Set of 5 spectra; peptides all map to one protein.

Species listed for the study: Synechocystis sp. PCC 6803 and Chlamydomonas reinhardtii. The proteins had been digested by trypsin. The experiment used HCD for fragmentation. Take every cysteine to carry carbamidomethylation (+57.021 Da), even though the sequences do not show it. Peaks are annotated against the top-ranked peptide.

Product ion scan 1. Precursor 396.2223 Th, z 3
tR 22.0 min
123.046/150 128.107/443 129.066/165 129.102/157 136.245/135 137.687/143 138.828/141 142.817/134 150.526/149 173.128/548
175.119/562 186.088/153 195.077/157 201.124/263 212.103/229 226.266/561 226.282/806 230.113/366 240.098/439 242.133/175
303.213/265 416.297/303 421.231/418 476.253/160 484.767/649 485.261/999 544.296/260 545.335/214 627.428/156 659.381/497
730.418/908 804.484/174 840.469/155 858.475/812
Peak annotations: 175.119 y1, 303.213 y2, 416.297 y3, 545.335 y4, 659.381 y5, 730.418 y6, 858.475 y7, 544.296 y9^2+, 201.124 b2, 840.469 y7-18, 421.231 y7-17^2+, 484.767 y8-18^2+, 485.261 y8-17^2+, 173.128 a2, 186.088 AN internal, 212.103 TQ-18 internal, 230.113 TQ internal
Likeliest peptide: VTQQANELKR [99%]

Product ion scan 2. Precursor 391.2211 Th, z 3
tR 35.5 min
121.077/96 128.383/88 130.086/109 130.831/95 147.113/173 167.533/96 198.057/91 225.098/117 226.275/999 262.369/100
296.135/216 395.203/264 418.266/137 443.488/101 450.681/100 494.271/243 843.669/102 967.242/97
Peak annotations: 147.113 y1, 418.266 y4, 225.098 b2, 296.135 b3, 395.203 b4, 494.271 b5, 130.086 y1-17
Likeliest peptide: SHAVVM(ox)LTAVK [99%]

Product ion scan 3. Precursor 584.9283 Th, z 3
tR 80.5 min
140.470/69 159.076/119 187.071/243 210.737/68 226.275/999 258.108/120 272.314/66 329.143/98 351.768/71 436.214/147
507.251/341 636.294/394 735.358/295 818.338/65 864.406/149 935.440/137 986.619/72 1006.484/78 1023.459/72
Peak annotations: 436.214 y4, 507.251 y5, 636.294 y6, 735.358 y7, 864.406 y8, 935.440 y9, 1006.484 y10, 187.071 b2, 258.108 b3, 329.143 b4, 818.338 b9, 159.076 a2
Likeliest peptide: DAAASMAEAAEVEASSSR [99%]

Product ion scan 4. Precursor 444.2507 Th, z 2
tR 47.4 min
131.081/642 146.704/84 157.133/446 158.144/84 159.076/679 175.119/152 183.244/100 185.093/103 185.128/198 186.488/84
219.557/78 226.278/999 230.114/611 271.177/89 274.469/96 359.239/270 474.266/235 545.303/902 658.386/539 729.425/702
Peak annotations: 175.119 y1, 359.239 y3, 474.266 y4, 545.303 y5, 658.386 y6, 729.425 y7, 159.076 b2, 230.114 b3, 271.177 y2-17, 131.081 a2, 157.133 AI-28 internal, 185.128 AI internal
Likeliest peptide: SAAIADALR [99%]

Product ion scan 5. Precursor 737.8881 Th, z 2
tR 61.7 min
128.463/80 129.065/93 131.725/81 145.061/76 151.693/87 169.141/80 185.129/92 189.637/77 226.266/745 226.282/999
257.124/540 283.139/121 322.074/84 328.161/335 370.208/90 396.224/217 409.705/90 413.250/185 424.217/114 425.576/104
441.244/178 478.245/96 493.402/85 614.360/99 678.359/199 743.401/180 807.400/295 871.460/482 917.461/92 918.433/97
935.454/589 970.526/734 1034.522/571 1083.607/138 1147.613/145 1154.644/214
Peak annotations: 478.245 y4, 678.359 y6, 807.400 y7, 935.454 y8, 1034.522 y9, 1147.613 y10, 129.065 b2, 257.124 b3, 328.161 b4, 441.244 b5, 614.360 y6-64, 743.401 y7-64, 871.460 y8-64, 918.433 y8-17, 970.526 y9-64, 1083.607 y10-64, 1154.644 y11-64, 424.217 b5-17, 413.250 a5, 370.208 GQAL internal
Likeliest peptide: AGQALVQESLGVM(ox)R [99%]

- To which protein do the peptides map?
  Kinesin motor domain-containing protein (CHLRE_13g588600v5, A0A2K3D0X3, Chlamydomonas reinhardtii).